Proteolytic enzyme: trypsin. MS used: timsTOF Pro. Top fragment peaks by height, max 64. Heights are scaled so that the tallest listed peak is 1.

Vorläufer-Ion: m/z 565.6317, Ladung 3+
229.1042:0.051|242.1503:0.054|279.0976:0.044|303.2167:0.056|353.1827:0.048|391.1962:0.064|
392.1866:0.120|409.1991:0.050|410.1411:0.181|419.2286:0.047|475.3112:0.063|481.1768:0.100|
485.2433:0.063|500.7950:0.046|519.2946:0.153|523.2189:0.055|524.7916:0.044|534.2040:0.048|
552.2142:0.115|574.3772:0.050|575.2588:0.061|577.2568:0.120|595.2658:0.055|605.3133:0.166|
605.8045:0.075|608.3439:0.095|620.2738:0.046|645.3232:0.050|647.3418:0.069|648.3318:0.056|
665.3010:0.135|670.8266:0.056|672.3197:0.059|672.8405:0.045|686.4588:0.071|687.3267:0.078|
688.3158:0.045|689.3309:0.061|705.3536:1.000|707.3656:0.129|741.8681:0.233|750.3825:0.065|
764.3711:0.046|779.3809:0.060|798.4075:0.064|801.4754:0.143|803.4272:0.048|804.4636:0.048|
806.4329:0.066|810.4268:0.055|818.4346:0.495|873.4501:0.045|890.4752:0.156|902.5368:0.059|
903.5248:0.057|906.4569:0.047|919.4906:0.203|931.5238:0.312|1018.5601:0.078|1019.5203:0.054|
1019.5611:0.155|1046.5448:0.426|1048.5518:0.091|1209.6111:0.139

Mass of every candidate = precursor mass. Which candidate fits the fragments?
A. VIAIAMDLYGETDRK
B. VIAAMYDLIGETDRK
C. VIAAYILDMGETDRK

VIAAMYDLIGETDRK, option B.

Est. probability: 99%
Assigned peaks: 705.35 is y6, 818.43 is y7, 1046.54 is y9, 931.52 is y8, 741.87 is y13++, 410.14 is int MYD, 605.31 is y10++, 519.29 is y4, 1209.61 is y10, 481.18 is int AMYD, 798.41 is y14++, 303.22 is y2, 670.83 is y11++, 648.33 is y5, 523.22 is int MYDL, 353.18 is y6++, 764.37 is b7, 688.32 is y6-NH3, 279.10 is int YD